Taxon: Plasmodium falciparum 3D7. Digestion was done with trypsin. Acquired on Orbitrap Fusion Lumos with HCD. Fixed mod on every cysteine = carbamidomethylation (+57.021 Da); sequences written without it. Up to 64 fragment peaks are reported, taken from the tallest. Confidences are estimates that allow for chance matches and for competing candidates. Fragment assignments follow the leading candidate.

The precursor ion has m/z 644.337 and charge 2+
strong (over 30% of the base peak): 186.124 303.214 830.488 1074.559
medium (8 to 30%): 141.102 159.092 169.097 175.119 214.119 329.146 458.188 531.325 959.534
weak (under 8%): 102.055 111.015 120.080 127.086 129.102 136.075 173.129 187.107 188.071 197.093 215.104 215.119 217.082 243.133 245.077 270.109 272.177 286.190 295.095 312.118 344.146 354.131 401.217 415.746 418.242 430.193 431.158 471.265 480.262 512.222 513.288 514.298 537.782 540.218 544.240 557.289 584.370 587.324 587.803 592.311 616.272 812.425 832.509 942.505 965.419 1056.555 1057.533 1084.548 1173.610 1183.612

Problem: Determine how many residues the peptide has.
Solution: 10 residues long.

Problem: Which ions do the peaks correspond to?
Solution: 102.055 immonium E; 159.092 immonium W; 175.119 y1; 186.124 a2; 187.107 int(VD-28); 197.093 b2-17; 214.119 b2; 215.104 int(VD); 217.082 int(DE-28); 245.077 int(DE); 286.190 y2-17; 303.214 y2; 312.118 b3-17; 329.146 b3; 344.146 int(VDE); 401.217 y3-17; 415.746 y6^2; 418.242 y3; 430.193 a4; 431.158 int(DEW); 458.188 b4; 471.265 y7-18^2; 514.298 y4-17; 531.325 y4; 537.782 y8^2; 544.240 int(DEWI); 557.289 b9^2; 587.324 y9^2; 830.488 y6; 942.505 y7-17; 959.534 y7; 1056.555 y8-18; 1057.533 y8-17; 1074.559 y8

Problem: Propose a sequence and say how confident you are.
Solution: NVDEWILN[Deamidated]KR
Reliability: 0.99